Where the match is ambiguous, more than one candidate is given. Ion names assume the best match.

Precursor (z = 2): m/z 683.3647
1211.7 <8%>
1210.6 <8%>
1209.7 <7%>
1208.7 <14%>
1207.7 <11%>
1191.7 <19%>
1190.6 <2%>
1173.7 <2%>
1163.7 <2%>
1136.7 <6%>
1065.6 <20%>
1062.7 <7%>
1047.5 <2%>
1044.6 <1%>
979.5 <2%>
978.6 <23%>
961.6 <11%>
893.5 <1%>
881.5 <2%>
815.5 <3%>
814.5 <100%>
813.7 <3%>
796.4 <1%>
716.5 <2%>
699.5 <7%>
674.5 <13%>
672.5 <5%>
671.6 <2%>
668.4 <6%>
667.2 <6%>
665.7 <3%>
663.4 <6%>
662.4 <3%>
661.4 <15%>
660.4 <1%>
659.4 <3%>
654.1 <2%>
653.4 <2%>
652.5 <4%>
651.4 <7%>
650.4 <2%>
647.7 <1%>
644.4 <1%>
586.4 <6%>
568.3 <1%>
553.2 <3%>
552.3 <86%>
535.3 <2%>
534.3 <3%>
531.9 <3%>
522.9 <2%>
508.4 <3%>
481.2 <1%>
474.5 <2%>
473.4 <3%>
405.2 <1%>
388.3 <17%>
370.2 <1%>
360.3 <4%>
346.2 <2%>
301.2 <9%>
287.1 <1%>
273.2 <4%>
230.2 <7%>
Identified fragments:
  814.5 b6
  552.3 y4
  978.6 y8
  1065.6 y9
  1191.7 b9
  388.3 b2
  674.5 p-H2O^2
  961.6 b7
  301.2 b1
  699.5 b5
  1062.7 b8
  586.4 b4
  273.2 a1
  360.3 a2
  815.5 b6 M+1
  553.2 y4 M+1
  534.3 y4-H2O
  671.6 a5
  1173.7 b9-H2O
  1163.7 a9
  979.5 y8 M+1
  405.2 y3
Peptide call: [TMT6plex]-ASPTLDFTER
Assignment confidence: very high, 99%
Elemental formula: C57[13C]4H97N14[15N]O20
Share of listed intensity explained: 68%
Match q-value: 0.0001
Protein match: Synaptojanin-1 (SYNJ1, O43426)
Position in protein: 1564-1573
Protein's organism: Homo sapiens
Observed mass: 1364.715 Da
Residues the ladder does not order: P3-T4

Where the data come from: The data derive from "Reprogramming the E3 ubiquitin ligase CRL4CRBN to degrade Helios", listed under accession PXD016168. The biological source of the sample is Homo sapiens. The sample: run type: fraction series; strain: Jurkat; material: cells; health: T-cell acute lymphoblastic leukemia cell line; time: 4 hours; tmt channels: vehicle (DMSO) x3, ALV1 1 µM, ALV2 1 µM; fraction: 21. Protein cleavage by trypsin. These are CID spectra acquired on Orbitrap Fusion Lumos. Fragment m/z values are accurate only to about 0.5.